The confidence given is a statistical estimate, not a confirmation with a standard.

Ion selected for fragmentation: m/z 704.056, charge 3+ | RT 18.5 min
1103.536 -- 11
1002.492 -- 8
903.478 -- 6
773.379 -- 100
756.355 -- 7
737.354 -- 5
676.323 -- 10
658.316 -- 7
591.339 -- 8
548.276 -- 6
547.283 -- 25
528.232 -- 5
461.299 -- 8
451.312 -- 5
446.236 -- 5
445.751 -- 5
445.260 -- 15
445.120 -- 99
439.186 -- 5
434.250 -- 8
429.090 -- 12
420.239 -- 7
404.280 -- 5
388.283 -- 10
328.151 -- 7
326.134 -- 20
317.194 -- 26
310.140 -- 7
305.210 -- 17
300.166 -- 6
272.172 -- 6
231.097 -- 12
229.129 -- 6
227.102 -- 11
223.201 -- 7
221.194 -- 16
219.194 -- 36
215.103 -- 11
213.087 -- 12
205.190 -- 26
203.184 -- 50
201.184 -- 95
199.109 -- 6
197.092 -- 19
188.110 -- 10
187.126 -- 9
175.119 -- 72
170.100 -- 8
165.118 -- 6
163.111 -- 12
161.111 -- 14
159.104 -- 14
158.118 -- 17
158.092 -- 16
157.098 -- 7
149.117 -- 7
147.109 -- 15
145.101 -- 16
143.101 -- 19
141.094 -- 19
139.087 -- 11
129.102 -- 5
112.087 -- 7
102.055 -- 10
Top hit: (+42.01)-ATEEK(+304.21)K(+304.21)PETEAAR [very strong]
Modifications: acetylation on the N-terminus, an iTRAQ 8-plex tag on K5 and an iTRAQ 8-plex tag on K6
Chemical formula: C76[13C]14H152N24[15N]2O31
Intensity explained: 36%
Backbone bonds with an ion: 7 of 12
From protein: WD repeat-containing protein 5 (Wdr5, Q498M4)
Observed mass: 2109.146 Da
Order taken from the database: A1-T2, E3-K6
Labelled peaks:
  773.379 y7
  175.119 y1
  317.194 y3
  547.283 y5
  326.134 b3-H2O
  197.092 b2-H2O
  305.210 intact tag
  158.092 y1-NH3
  215.103 b2
  102.055 E immonium
  676.323 y6
  112.087 R-NH3 immonium
  328.151 internal PET
  658.316 y6-H2O
  310.140 internal PET-H2O
  756.355 y7-NH3
  300.166 y3-NH3
  229.129 y2-NH3
  446.236 y4
  528.232 internal PETEA

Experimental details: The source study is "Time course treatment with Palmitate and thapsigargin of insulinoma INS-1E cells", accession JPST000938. Sample: Rattus rattus. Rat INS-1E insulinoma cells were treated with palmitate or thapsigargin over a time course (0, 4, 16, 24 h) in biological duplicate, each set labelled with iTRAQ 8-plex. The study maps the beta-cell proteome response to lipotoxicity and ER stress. Sample conditions: material: INS-1E insulinoma cells; strain: INS-1E. Protein digestion was performed with trypsin. Note that the data were acquired on LTQ Orbitrap Velos with HCD fragmentation.